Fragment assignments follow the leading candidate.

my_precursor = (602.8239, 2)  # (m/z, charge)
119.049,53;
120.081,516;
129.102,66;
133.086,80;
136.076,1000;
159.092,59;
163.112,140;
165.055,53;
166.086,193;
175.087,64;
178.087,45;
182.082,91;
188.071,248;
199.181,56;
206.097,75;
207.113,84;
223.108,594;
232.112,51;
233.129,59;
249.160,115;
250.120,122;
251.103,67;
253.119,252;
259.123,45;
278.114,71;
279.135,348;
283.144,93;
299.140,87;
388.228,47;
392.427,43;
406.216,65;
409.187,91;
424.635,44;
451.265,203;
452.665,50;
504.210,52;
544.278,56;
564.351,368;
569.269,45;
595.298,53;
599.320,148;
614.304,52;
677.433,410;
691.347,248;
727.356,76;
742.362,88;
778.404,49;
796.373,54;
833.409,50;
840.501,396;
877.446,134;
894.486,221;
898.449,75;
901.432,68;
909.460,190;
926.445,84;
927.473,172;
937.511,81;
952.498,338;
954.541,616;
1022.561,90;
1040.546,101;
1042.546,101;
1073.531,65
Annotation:
136.076  imm(Y)
954.541  y7
223.108  a2
677.433  y5
840.501  y6
564.351  y4
451.265  y3
937.511  y7-NH3
251.103  b2
1073.531  b8
ID: SYNYLIRYL
Confidence: 99%
Elemental formula: C58H85N13O15
Cleavages seen: 6 of 8
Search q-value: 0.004
Protein: TAF5-like RNA polymerase II p300/CBP-associated factor-associated factor 65 kDa subunit 5L (TAF5L, O75529)
Protein positions: 171-179
Taxon: Homo sapiens
Order not shown by the fragments: S1-Y2, R7-Y8

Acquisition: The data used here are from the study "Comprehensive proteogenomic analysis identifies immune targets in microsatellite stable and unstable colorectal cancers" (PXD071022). Origin (species): Homo sapiens. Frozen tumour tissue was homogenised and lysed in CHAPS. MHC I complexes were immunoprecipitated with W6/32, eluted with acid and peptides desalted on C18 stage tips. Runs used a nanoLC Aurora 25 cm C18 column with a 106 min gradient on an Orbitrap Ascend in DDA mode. These peptides were analyzed without prior protease digestion. Recorded on Orbitrap Ascend.